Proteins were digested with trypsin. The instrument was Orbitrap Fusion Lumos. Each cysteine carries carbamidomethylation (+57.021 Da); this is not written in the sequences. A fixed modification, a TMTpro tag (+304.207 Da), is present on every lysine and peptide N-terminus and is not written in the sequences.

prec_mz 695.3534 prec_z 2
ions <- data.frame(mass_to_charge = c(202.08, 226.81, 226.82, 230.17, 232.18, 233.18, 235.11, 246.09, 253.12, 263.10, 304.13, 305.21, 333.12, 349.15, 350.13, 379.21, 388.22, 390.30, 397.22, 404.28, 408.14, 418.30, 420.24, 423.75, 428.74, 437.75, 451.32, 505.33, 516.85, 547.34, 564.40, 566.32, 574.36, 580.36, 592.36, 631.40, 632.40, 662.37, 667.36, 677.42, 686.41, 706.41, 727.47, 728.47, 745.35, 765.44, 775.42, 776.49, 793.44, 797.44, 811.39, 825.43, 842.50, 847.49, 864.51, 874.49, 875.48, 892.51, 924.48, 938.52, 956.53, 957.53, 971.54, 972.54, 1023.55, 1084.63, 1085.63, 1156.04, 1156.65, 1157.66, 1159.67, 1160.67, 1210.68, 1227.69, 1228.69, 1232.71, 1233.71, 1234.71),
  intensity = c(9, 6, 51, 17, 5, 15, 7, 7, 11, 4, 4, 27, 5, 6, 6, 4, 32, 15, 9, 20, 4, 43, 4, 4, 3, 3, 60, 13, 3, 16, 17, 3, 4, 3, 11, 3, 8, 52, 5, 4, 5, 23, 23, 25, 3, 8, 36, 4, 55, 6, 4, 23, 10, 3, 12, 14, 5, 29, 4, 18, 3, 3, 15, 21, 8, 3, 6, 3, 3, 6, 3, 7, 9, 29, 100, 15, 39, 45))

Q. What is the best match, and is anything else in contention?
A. VTSNSVMNSF
P(correct): 0.99

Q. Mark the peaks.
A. 253.12 y2, 404.28 b1, 505.33 b2, 592.36 b3, 706.41 b4, 793.44 b5, 892.51 b6, 1023.55 b7, 235.11 y2-H2O, 349.15 y3-H2O, 350.13 y3-NH3, 574.36 b3-H2O, 775.42 b5-H2O, 874.49 b6-H2O, 875.48 b6-NH3, 765.44 a5, 864.51 a6, 333.12 int(MNS), 305.21 whole tag

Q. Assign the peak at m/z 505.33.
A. m/z 505.33 corresponds to b2, i.e. the first 2 residues (VT), charge 1+.

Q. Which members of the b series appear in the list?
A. b1, b2, b3, b4, b5, b6 and b7.